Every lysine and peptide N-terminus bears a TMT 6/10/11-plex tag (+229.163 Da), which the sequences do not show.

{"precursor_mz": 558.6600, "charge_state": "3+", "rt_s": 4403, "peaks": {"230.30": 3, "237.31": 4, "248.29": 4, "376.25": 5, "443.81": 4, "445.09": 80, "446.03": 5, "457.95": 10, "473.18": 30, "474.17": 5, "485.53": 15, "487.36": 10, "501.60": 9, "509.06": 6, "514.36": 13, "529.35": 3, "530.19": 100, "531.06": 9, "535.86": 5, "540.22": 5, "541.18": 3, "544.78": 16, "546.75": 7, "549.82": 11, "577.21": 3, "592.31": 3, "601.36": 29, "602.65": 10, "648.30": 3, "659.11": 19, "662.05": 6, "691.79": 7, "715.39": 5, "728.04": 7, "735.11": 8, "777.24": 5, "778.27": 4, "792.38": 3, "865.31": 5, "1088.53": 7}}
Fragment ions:
mz,ion
376.25,y1 +K
473.18,y2 +P
237.31,y2^2+
602.65,y9^2+
715.39,b4
443.81,b6^2+ +NG
487.36,b7^2+ +S
1088.53,b8 +D
544.78,b8^2+
601.36,b9^2+ +L
535.86,b8-H2O^2+
592.31,b9-H2O^2+
474.17,y2 M+1
Peptide call: IQMINGSDLPK
Probability correct: 90%
Not ruled out: nothing close
PTMs: only the fixed ones
Elemental formula: C68[13C]8H130N16[15N]2O21S
Error: -0.4 ppm
Bonds covered: 7 of 10
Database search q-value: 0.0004
Organism: Homo sapiens
Measured neutral mass: 1672.958 Da
Residues whose order the peaks leave open: I1-Q2, M3-I4, N5-G6

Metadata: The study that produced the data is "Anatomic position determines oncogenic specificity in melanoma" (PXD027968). The sample was sourced from Homo sapiens. Sample conditions: strain: WM3918; material: melanoma cells; genotype: CRKL overexpression; extract: anti-V5 immunoprecipitation; multiplexed groups: V5-tagged CRKL bait (6 replicates) and untagged CRKL control (5 replicates). Enzyme: trypsin. Mass spectrometer: Orbitrap Fusion Lumos. Fragmentation method: CID. Low-resolution MS/MS; allow 0.5 m/z on fragment masses.